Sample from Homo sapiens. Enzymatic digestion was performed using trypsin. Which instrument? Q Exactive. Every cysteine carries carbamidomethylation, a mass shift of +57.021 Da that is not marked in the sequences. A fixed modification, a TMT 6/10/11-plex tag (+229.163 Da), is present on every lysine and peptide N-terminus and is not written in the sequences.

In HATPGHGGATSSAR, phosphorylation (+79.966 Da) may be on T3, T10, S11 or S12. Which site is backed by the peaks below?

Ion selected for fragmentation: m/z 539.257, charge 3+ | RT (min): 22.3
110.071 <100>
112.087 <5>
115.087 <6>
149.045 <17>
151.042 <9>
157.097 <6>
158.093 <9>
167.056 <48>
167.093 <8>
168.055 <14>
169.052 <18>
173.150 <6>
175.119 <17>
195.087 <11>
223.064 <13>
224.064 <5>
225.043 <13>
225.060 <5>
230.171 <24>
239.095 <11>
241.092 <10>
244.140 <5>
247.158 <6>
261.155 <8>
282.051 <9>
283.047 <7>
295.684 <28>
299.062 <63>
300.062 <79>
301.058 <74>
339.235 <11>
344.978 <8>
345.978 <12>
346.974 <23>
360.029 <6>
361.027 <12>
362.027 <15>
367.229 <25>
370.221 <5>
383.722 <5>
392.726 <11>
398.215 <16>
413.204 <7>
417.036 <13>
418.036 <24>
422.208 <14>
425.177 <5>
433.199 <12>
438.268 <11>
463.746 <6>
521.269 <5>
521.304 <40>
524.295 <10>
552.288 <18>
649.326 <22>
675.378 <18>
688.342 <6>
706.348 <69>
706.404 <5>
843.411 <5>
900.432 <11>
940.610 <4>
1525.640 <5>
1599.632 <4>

Localized to T3: HAT(+79.97)PGHGGATSSAR. A modification at T3 accounts for y9++ at 422.208, y7 at 649.326 and y8 at 706.348, whereas one at T10 does not. Placement on T3 fits y9++ at 422.208, y7 at 649.326 and y8 at 706.348; placement on S11 does not. For y9++ at 422.208, y7 at 649.326 and y8 at 706.348, T3 gives a match and placement on S12 gives none.

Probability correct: 0.99
Marked peaks: [(110.071, "immonium H"), (112.087, "immonium R-NH3"), (158.093, "y1-NH3"), (175.119, "y1"), (230.171, "whole tag"), (261.155, "b3-H3PO4++"), (339.235, "a1"), (367.229, "b1"), (413.204, "y9-H2O++"), (422.208, "y9++"), (438.268, "b2"), (463.746, "b8-H3PO4++"), (521.269, "y5"), (521.304, "b3-H3PO4"), (649.326, "y7"), (675.378, "b5-H3PO4"), (688.342, "y8-H2O"), (706.348, "y8"), (843.411, "y9"), (900.432, "y10")]